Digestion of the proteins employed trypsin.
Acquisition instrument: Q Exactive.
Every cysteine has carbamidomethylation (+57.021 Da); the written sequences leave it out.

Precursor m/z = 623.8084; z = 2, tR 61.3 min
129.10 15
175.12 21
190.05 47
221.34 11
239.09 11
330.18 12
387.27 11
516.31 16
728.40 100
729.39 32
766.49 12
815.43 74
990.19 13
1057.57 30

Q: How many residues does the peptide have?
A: The peptide has 9 residues.

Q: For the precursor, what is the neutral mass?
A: Neutral mass = 2 × (m/z − 1.00728) = 1245.602 Da.

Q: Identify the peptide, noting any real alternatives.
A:
1) [Acetyl]-M[Oxidation]K[GG]SPDEVLR | 0.99

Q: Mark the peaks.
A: 175.12 is y1; 190.05 is b1; 330.18 is int K[GG]S; 387.27 is y3; 516.31 is y4; 728.40 is y6; 815.43 is y7; 1057.57 is y8

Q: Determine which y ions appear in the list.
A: y1, y3, y4, y6, y7 and y8.

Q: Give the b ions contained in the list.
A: b1.